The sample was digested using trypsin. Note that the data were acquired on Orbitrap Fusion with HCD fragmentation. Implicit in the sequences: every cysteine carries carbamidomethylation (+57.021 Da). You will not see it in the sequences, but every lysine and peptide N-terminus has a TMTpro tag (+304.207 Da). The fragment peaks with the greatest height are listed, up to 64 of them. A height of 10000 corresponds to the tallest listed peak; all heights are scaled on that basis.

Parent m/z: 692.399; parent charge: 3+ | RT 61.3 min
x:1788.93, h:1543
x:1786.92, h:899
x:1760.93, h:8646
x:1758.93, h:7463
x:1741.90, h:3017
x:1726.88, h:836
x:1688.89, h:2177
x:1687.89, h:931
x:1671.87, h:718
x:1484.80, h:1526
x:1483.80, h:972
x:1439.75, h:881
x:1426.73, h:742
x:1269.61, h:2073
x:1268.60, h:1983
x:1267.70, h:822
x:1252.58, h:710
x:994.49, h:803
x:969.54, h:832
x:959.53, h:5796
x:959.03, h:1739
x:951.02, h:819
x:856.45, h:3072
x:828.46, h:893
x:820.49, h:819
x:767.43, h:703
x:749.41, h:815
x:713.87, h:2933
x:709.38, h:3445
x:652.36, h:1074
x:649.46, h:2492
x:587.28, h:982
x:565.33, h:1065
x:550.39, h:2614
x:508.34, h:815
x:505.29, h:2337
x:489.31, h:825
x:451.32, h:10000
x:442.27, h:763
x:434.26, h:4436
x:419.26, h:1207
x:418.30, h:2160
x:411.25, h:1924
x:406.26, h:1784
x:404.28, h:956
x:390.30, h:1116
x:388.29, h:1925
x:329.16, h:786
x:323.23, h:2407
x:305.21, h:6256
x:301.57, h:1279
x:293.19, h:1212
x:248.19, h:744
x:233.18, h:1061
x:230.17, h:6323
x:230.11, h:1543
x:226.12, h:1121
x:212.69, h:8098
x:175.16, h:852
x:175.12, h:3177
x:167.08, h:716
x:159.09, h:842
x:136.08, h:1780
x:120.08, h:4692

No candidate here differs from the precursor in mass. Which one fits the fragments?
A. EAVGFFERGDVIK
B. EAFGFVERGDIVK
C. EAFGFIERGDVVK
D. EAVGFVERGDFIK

Answer: C
How many b and y ions does each candidate match? 3 for A, 7 for B, 12 for C and 3 for D.

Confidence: 0.99
Annotation:
  451.32 y1
  305.21 intact tag
  120.08 imm. F
  434.26 b1
  709.38 b4
  856.45 b5
  713.87 b10++
  550.39 y2
  649.46 y3
  505.29 b2
  406.26 a1
  652.36 b3
  828.46 a5
  969.54 b6
  489.31 y6++
  329.16 RGD internal
  1426.73 b10